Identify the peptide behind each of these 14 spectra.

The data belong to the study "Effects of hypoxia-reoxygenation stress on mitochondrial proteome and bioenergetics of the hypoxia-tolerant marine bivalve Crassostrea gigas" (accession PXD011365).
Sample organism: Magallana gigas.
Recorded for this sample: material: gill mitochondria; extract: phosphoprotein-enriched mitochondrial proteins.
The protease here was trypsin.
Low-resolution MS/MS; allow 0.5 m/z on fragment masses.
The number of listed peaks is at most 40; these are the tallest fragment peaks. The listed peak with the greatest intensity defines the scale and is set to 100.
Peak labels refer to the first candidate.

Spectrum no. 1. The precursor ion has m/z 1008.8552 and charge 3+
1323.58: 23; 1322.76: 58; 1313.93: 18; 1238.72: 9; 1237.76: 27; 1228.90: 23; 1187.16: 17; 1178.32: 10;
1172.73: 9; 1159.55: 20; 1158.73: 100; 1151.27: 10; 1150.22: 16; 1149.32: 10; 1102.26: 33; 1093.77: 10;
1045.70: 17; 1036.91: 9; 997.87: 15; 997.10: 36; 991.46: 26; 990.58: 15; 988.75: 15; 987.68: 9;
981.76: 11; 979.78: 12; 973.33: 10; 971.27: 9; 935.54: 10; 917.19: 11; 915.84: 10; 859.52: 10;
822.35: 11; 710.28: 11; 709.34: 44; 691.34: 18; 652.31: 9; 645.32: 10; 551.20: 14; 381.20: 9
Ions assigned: 381.20 y3+, 551.20 y5+, 652.31 y6+, 691.34 y7-H2O+, 709.34 y7+, 710.28 y7+ 13C, 822.35 y8+, 859.52 b16++, 915.84 b17++, 935.54 y9+, 1045.70 b19++, 1102.26 b20++, 1158.73 b21++, 1187.16 b22++, 1237.76 b23++, 1322.76 b25++
Proposed peptide: QGVSYNNERDLLASGILQMILGTGISM[+15.9949]K
Assignment confidence: 0.90
Chemical formula: C129H218N36O43S2
Theoretical neutral mass: 3023.5420 Da
Precursor mass error: +0.6 ppm
Intensity explained: 54%
Bonds covered: 8 of 27
Order taken from the database: Q1-I16, Q18-M19, G24-I25, S26-K28

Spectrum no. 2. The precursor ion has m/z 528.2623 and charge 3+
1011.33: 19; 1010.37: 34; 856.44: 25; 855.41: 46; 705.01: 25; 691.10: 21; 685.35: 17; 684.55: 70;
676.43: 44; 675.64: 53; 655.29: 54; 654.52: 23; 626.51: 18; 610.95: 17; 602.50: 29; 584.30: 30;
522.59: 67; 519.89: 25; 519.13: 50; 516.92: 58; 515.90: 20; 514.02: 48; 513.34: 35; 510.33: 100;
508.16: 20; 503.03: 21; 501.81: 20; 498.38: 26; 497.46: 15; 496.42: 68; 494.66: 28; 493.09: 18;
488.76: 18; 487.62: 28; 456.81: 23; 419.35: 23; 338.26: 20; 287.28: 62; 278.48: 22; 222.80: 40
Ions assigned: 222.80 y3++, 287.28 y4++, 456.81 y10+++, 494.66 y11+++, 496.42 y7++, 522.59 prec-H2O+++, 610.95 y9++, 684.55 y10++, 705.01 b11++, 1010.37 b8+, 1011.33 b8+ 13C
Proposed peptide: TNFNDRFDEIRR
Assignment confidence: 0.99
Chemical formula: C67H103N23O22
Theoretical neutral mass: 1581.7648 Da
Precursor mass error: +0.2 ppm
Intensity explained: 33%
Bonds covered: 7 of 11
Order taken from the database: N4-D5, R6-D8, I10-R11

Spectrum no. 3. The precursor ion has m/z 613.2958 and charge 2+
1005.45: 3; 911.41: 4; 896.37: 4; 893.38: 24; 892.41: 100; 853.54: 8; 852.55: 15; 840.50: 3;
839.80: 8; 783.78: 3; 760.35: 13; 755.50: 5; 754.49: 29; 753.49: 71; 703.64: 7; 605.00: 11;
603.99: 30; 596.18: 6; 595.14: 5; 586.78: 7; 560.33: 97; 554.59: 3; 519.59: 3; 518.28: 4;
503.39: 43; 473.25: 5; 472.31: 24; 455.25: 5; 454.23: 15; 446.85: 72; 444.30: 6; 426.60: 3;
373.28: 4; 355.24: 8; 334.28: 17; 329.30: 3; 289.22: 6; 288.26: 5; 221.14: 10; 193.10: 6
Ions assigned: 193.10 a2+, 221.14 b2+, 288.26 y2+, 334.28 b3+, 446.85 y7++, 503.39 y8++, 518.28 y4+, 603.99 prec-H2O++, 892.41 y7+, 893.38 y7+ 13C, 1005.45 y8+
Proposed peptide: GYLPNYDDLR
Assignment confidence: 0.90
Chemical formula: C55H80N14O18
Theoretical neutral mass: 1224.5775 Da
Precursor mass error: -0.4 ppm
Intensity explained: 45%
Bonds covered: 4 of 9
Order taken from the database: G1-Y2, P4-Y6, L9-R10

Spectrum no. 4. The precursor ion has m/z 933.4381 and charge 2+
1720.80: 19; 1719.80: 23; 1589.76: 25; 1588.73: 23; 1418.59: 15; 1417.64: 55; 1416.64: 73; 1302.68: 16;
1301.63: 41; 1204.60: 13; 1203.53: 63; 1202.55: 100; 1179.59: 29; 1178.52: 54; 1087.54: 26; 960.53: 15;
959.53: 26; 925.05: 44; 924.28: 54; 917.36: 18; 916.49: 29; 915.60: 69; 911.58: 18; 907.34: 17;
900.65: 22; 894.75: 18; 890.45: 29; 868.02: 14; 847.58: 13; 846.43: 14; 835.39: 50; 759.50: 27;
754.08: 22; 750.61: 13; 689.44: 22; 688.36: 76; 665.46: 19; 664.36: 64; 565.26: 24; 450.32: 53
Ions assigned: 450.32 y4+, 565.26 y5+, 664.36 y6+, 665.46 y6+ 13C, 688.36 b6+, 689.44 b6+ 13C, 754.08 y14++, 759.50 b7+ or b14++, 846.43 b8+, 868.02 y16++, 890.45 y8-NH3+, 907.34 y8+, 924.28 prec-H2O++, 959.53 b9+, 960.53 b9+ 13C, 1087.54 b10+, 1178.52 y11+, 1179.59 y11+ 13C, 1202.55 b11+, 1203.53 b11+ 13C, 1301.63 b12+, 1302.68 b12+ 13C, 1416.64 b13+, 1417.64 b13+ 13C, 1588.73 b15+, 1589.76 b15+ 13C, 1719.80 b16+, 1720.80 b16+ 13C
Proposed peptide: MVERGDASIQDVDTAMK
Assignment confidence: 0.99
Chemical formula: C75H128N22O29S2
Theoretical neutral mass: 1864.8659 Da
Precursor mass error: -2.3 ppm
Intensity explained: 76%
Bonds covered: 11 of 16
Order taken from the database: V2-E3, R4-D6, A7-S8, T14-A15

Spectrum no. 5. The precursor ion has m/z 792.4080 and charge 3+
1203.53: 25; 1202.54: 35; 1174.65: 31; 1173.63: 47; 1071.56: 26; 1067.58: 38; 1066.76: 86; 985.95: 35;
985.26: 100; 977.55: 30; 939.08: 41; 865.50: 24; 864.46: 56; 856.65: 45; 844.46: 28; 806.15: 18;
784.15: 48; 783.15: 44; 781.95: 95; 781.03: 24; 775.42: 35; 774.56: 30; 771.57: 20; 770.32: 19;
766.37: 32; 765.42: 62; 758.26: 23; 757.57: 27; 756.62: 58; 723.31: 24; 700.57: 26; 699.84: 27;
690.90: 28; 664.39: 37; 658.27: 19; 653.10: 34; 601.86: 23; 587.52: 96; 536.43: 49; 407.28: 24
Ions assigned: 407.28 y3+, 536.43 b10++, 587.52 y10++, 601.86 b11++, 653.10 y11++, 658.27 b6+, 664.39 y5+, 690.90 b13-H2O++, 699.84 b13++, 756.62 b14++, 765.42 y6+, 766.37 y6+ 13C, 806.15 b15++, 856.65 b16++, 864.46 y7+, 865.50 y7+ 13C, 977.55 y8+, 985.26 b18++, 1066.76 b19++, 1071.56 b10+, 1173.63 y10+, 1174.65 y10+ 13C, 1202.54 b11+, 1203.53 b11+ 13C
Proposed peptide: RMLEGANALDMPVIVTEQYPK
Assignment confidence: 0.99
Chemical formula: C104H171N27O32S2
Theoretical neutral mass: 2374.2025 Da
Precursor mass error: -0.1 ppm
Intensity explained: 65%
Bonds covered: 9 of 20
Order taken from the database: R1-A6, N7-D10, P12-V13, E17-Q18, P20-K21

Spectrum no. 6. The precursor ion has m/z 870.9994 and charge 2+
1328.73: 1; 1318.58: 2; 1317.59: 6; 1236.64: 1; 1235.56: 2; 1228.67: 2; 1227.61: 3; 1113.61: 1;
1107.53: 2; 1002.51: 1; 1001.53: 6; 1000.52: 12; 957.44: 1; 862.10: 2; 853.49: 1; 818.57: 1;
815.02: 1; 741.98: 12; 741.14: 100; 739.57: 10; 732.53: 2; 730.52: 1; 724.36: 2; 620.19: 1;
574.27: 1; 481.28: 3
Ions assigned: 724.36 b7-NH3+, 741.14 y15++, 862.10 prec-H2O++, 1000.52 y10+, 1001.53 y10+ 13C, 1227.61 y12+, 1228.67 y12+ 13C
Proposed peptide: LFPGVNIPIAVVGTSEK
Assignment confidence: 0.90
Chemical formula: C81H133N19O23
Theoretical neutral mass: 1739.9822 Da
Precursor mass error: +1.2 ppm
Intensity explained: 71%
Bonds covered: 3 of 16
Order taken from the database: L1-F2, P3-V5, N6-I7, P8-K17

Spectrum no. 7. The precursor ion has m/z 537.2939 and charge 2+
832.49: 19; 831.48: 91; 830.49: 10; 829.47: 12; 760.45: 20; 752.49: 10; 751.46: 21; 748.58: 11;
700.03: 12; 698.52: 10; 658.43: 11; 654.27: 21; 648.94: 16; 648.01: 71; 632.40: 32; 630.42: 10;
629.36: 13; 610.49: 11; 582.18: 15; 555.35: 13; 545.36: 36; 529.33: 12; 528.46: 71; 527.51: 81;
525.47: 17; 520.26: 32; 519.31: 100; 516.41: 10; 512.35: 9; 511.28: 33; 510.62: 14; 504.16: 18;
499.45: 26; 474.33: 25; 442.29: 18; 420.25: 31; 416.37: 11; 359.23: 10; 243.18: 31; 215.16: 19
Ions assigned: 215.16 a2+, 243.18 b2+, 416.37 y7++, 420.25 y3+, 442.29 b4+, 519.31 y4+, 520.26 y4+ 13C, 555.35 b5+, 632.40 y5+, 654.27 b6+, 751.46 b7-NH3+, 752.49 b7-NH3+ 13C, 760.45 y6+, 831.48 y7+, 832.49 y7+ 13C
Proposed peptide: IEAQLVNMR
Assignment confidence: 0.99
Chemical formula: C45H80N14O14S
Theoretical neutral mass: 1072.5699 Da
Precursor mass error: +3.1 ppm
Intensity explained: 45%
Bonds covered: 5 of 8
Order taken from the database: I1-E2, N7-R9

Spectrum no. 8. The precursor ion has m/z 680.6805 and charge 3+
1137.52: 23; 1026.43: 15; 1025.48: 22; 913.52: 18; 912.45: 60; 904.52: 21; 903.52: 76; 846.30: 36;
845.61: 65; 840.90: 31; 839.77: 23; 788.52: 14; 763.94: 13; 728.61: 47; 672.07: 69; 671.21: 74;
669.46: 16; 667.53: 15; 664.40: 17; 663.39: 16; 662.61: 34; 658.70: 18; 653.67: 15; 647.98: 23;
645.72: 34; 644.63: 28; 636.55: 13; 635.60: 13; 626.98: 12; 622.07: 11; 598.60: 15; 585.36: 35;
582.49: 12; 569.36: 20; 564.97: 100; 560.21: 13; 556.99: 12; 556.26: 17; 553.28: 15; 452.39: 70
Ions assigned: 452.39 y9++, 564.97 y11++, 569.36 b11++, 585.36 b6+, 653.67 b13++, 664.40 y6+, 728.61 y14++, 763.94 y15++ or b16-H2O++, 788.52 y8-H2O+, 903.52 y9+, 904.52 y9+ 13C, 912.45 b9+, 913.52 b9+ 13C, 1137.52 b11+
Proposed peptide: DPTSLATPEPQPAAPAVSYK
Assignment confidence: 0.90
Chemical formula: C91H142N22O31
Theoretical neutral mass: 2039.0211 Da
Precursor mass error: -0.7 ppm
Intensity explained: 45%
Bonds covered: 5 of 19
Order taken from the database: D1-A6, T7-E9, P10-Q11, P12-A13, P15-K20

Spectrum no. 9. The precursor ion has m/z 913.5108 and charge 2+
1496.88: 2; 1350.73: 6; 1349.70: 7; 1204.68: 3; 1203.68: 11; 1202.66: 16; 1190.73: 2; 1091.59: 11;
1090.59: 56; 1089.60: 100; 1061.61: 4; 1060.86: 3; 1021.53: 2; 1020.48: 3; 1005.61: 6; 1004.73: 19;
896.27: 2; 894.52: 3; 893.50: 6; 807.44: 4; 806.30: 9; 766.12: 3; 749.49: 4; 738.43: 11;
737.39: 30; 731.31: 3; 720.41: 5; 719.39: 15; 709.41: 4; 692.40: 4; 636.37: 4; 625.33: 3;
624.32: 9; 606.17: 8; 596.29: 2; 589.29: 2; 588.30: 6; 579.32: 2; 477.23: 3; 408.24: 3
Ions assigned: 477.23 b4+, 596.29 a5+, 606.17 b5-H2O+, 624.32 b5+, 625.33 b5+ 13C, 636.37 y6+, 709.41 a6+, 719.39 b6-H2O+, 720.41 b6-H2O+ 13C, 737.39 b6+, 738.43 b6+ 13C, 749.49 y7+, 806.30 y8+ or a7+, 893.50 y9+, 894.52 y9+ 13C, 1020.48 b9+, 1021.53 b9+ 13C, 1089.60 y11+, 1090.59 y11+ 13C, 1190.73 b11+, 1202.66 y12+, 1203.68 y12+ 13C, 1349.70 y13+, 1350.73 y13+ 13C, 1496.88 y14+
Proposed peptide: TDIFFLPVSGLTGAFLK
Assignment confidence: 0.99
Chemical formula: C89H136N18O23
Theoretical neutral mass: 1825.0026 Da
Precursor mass error: +2.4 ppm
Intensity explained: 82%
Bonds covered: 8 of 16
Order taken from the database: T1-I3, P7-V8, T12-K17

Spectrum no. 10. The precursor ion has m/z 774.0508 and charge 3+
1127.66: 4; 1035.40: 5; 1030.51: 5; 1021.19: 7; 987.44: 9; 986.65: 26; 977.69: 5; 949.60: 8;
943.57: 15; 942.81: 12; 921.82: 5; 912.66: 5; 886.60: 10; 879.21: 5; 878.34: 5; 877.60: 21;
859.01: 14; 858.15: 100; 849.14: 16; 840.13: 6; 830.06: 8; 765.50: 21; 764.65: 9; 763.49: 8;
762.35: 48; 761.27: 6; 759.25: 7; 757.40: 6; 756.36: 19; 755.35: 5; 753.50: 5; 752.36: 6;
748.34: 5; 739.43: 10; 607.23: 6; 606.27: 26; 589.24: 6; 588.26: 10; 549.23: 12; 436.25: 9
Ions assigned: 436.25 y4+, 549.23 y5+, 588.26 b6-H2O+, 606.27 b6+, 607.23 b6+ 13C, 763.49 y7+, 830.06 b16++, 849.14 y16-H2O++, 858.15 y16++, 877.60 b17-H2O++, 886.60 b17++, 942.81 b18++, 949.60 y9+, 977.69 b19-H2O++, 986.65 b19++, 1021.19 b20-H2O++
Proposed peptide: ATAYAQPPLDSQQDATLISSSR
Assignment confidence: 0.90
Chemical formula: C98H158N28O37
Theoretical neutral mass: 2319.1343 Da
Precursor mass error: -1.6 ppm
Intensity explained: 55%
Bonds covered: 7 of 21
Order taken from the database: A1-Q6, P7-Q13, D14-A15, S20-R22

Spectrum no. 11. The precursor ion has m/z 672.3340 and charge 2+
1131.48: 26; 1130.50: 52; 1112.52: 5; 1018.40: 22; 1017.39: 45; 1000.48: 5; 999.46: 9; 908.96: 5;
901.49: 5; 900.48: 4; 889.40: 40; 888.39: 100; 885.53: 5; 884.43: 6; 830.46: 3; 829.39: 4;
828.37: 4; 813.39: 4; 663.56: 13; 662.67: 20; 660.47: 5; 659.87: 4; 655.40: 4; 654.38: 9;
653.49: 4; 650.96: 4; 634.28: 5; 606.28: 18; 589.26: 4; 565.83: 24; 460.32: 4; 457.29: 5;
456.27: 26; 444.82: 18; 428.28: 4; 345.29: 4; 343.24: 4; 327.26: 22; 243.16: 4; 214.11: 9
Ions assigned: 214.11 b2+, 327.26 b3+, 345.29 y3+, 428.28 a4+, 444.82 y8++, 456.27 b4+, 457.29 b4+ 13C, 460.32 y4+, 565.83 y10++, 589.26 y5+, 606.28 y11-H2O++, 660.47 y6+, 884.43 b8+, 888.39 y8+, 889.40 y8+ 13C, 999.46 b9+, 1017.39 y9+, 1018.40 y9+ 13C, 1112.52 y10-H2O+, 1130.50 y10+, 1131.48 y10+ 13C
Proposed peptide: NVIEPMAEDGLR
Assignment confidence: 0.99
Chemical formula: C56H94N16O20S
Theoretical neutral mass: 1342.6551 Da
Precursor mass error: -1.2 ppm
Intensity explained: 80%
Bonds covered: 7 of 11
Order taken from the database: N1-V2, P5-M6, G10-R12

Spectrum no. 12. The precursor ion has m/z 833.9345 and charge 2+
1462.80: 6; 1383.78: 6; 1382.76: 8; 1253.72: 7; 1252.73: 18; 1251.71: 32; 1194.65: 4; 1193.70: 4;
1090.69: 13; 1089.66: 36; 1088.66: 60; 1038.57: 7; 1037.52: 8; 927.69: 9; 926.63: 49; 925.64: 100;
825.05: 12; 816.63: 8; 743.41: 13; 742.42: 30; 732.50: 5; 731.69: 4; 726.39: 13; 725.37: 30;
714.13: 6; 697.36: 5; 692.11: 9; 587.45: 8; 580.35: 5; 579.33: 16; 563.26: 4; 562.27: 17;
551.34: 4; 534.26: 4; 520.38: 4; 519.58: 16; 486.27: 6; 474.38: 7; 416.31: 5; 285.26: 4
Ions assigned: 285.26 b3+, 416.31 b4+, 474.38 y4+, 551.34 a5+, 562.27 b5-NH3+, 563.26 b5-NH3+ 13C, 579.33 b5+, 580.35 b5+ 13C, 587.45 y5+, 692.11 y11++, 725.37 b6-NH3+, 726.39 b6-NH3+ 13C, 742.42 b6+, 743.41 b6+ 13C, 825.05 prec-H2O++, 925.64 y8+, 926.63 y8+ 13C, 1088.66 y9+, 1089.66 y9+ 13C, 1193.70 b10+, 1251.71 y10+, 1252.73 y10+ 13C, 1382.76 y11+, 1383.78 y11+ 13C
Proposed peptide: GNIMYYPQIIEVAR
Assignment confidence: 0.90
Chemical formula: C76H119N19O21S
Theoretical neutral mass: 1665.8549 Da
Precursor mass error: -0.2 ppm
Intensity explained: 82%
Bonds covered: 6 of 13
Order taken from the database: G1-I3, P7-I9, E11-R14

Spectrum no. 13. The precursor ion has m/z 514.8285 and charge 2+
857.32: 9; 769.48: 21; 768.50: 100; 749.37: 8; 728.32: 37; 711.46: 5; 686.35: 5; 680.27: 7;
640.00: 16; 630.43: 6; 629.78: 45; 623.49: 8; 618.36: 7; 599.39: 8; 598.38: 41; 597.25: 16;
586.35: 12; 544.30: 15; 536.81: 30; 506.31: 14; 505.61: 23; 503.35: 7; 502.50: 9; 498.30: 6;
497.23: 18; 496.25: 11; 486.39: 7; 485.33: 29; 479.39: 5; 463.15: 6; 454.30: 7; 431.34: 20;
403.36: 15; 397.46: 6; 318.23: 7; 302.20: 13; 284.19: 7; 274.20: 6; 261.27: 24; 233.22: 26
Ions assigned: 233.22 a2+, 261.27 b2+, 318.23 b3+, 431.34 b4+, 485.33 y4+, 486.39 y4+ 13C, 544.30 b5+, 598.38 y5+, 599.39 y5+ 13C, 623.49 b6-H2O+, 711.46 y6+, 768.50 y7+, 769.48 b7+
Proposed peptide: FLGIIPQIK
Assignment confidence: 0.99
Chemical formula: C51H85N11O11
Theoretical neutral mass: 1027.6430 Da
Precursor mass error: -0.5 ppm
Intensity explained: 47%
Bonds covered: 5 of 8
Order taken from the database: F1-L2, P6-Q7, I8-K9

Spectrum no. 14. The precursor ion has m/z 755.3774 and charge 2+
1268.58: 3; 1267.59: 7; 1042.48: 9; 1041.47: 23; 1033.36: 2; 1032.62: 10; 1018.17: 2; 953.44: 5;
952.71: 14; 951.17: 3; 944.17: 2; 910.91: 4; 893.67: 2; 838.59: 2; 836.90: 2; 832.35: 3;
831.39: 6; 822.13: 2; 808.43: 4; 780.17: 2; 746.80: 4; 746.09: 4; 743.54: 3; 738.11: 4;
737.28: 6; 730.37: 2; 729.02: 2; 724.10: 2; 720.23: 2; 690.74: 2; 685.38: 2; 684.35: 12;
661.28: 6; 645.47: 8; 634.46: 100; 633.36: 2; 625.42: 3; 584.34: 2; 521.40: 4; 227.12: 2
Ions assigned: 521.40 y9++, 625.42 y11-H2O++, 634.46 y11++, 661.28 b6-H2O+, 684.35 y6+, 685.38 y6+ 13C, 808.43 b7-H2O+, 831.39 y7+, 832.35 y7+ 13C, 1041.47 y9+, 1267.59 y11+, 1268.58 y11+ 13C
Proposed peptide: ELPEPLFSEASYK
Assignment confidence: 0.99
Chemical formula: C70H104N14O23
Theoretical neutral mass: 1508.7399 Da
Precursor mass error: +0.2 ppm
Intensity explained: 62%
Bonds covered: 4 of 12
Order taken from the database: E1-L2, P3-E4, P5-L6, S8-K13